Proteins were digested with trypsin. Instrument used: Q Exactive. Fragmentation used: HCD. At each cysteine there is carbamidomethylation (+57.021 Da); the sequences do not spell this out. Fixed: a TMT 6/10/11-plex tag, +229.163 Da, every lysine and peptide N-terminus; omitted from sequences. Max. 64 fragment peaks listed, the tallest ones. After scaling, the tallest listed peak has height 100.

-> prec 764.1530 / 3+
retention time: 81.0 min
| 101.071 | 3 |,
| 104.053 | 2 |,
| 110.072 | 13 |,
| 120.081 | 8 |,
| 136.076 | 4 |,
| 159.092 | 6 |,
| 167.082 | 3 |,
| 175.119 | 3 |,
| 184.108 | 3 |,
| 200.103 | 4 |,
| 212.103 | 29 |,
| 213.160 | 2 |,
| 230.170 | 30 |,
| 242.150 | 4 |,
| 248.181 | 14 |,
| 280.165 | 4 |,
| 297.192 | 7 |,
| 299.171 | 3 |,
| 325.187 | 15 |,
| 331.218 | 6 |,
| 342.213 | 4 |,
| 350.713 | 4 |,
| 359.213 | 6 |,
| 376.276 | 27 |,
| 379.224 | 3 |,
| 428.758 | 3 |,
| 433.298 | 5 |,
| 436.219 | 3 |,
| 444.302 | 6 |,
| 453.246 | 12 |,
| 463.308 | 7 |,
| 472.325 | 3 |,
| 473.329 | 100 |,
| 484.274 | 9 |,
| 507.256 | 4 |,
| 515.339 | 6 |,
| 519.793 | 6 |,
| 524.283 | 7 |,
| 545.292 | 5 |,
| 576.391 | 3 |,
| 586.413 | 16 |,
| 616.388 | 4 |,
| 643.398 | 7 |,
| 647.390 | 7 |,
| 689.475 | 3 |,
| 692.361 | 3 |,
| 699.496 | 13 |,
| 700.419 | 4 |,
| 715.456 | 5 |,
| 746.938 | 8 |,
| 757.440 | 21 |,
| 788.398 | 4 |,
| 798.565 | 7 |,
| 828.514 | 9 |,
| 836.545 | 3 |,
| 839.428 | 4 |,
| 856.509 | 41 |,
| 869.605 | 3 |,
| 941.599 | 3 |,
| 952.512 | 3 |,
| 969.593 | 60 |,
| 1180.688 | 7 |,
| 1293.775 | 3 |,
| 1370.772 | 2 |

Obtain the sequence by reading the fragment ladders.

The precursor has m/z 764.1530 and charge 3+, which gives a neutral mass of 2289.437 Da.

y series, reading in from the C-terminus, initial value water plus a proton (19.018):
y1 376.276: +357.258 = K(+229.16)
y2 473.329: +97.053 = P
y3 586.413: +113.084 = L/I
y4 699.496: +113.083 = L/I
y5 798.565: +99.069 = V
y6 869.605: +71.040 = A
Delta mass, final y ion to intact peptide (MH+): 1420.84 = an open gap

b-ion ladder, read starting at the N-terminus, from a single proton (1.007):
b1 331.218: +330.211 = T with the terminal +229.16
b2 444.302: +113.084 = L/I
b3 515.339: +71.037 = A
b4 643.398: +128.059 = Q
b5 700.419: +57.021 = G
b6 757.440: +57.021 = G
b7 856.509: +99.069 = V
b8 969.593: +113.084 = L/I
b10 1180.688: +211.095 = a gap, perhaps N + P
b11 1293.775: +113.087 = L/I

The complement of y 869.605 lies 128.07 from b 1293.775: Q

Putting the steps together: TLAQGGVL[211.095]LQAVLLPK. This is not a full sequence. Mass does not tell L from I, so L stands for either.

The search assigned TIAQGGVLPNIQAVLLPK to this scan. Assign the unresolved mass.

PN accounts for the 211.095 gap (calc. 211.096).
Calculated mass 2289.419 Da; observed 2289.437 Da.

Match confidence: 90%
Fragment ions: y2 (473.329), b8 (969.593), b7 (856.509), intact tag (230.170), internal PN (212.103), y1 (376.276), b6 (757.440), y3 (586.413), internal LPN (325.187), y4 (699.496), internal PNIQ (453.246), a7 (828.514), internal PNIQA (524.283), y5 (798.565), b10 (1180.688), b4 (643.398), b1 (331.218), b2 (444.302), b3 (515.339), b5 (700.419), internal AQ (200.103), internal IQ (242.150), internal PN-CO (184.108), internal QAV (299.171), b11 (1293.775), y6 (869.605), immonium Q (101.071), a8 (941.599), internal VL (213.160)